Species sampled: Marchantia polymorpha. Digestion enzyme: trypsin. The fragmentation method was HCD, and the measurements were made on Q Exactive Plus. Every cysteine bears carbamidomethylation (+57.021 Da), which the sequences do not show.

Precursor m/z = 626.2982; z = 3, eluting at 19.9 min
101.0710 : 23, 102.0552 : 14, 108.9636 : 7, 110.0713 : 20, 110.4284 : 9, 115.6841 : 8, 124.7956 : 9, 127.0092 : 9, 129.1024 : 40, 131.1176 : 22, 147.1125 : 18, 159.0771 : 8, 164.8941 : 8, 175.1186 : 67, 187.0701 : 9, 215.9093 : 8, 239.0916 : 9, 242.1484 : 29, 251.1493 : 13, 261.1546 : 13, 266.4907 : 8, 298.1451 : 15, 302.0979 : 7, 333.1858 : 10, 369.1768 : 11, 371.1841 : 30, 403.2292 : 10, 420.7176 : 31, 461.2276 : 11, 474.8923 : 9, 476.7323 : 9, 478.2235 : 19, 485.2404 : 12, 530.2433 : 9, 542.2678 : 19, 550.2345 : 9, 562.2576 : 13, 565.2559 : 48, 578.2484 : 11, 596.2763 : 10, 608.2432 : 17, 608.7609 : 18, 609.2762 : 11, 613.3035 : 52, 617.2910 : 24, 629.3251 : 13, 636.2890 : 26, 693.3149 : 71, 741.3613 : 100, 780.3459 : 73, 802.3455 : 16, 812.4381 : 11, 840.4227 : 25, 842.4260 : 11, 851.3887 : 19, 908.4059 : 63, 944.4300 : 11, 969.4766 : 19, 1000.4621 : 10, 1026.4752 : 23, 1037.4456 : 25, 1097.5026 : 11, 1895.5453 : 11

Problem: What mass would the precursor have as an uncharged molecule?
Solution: It is 1875.873 Da, since (m/z − 1.00728) × 3 gives that value.

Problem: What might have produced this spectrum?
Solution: RPSNSAQVEGASGASTSDR
Confidence in the match: 99%

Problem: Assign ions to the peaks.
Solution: imm Q at 101.07, imm E at 102.06, internal SA at 159.08, y1 at 175.12, internal EG at 187.07, b7 2+ at 371.18, b8 2+ at 420.72, y4 at 478.22, b9 2+ at 485.24, b5 at 542.27, y5 at 565.26, b6-NH3 at 596.28, b6 at 613.30, y6 at 636.29, y7 at 693.31, b7 at 741.36, y8 at 780.35, a8 at 812.44, b8 at 840.42, y9 at 851.39, y10 at 908.41, b9 at 969.48, y11 at 1037.45

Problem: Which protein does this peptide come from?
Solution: AAA+ ATPase domain-containing protein (AXG93_1515s1050, A0A176WPP7), residues 125 to 143 (shared; other genes: 1).

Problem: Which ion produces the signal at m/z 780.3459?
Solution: The peak at m/z 780.3459 comes from y8, that is, the last 8 residues (SGASTSDR), charge 1+.

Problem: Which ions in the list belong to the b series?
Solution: b5, b6, b7, b8 and b9.

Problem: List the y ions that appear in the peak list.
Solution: y1, y4, y5, y6, y7, y8, y9, y10 and y11.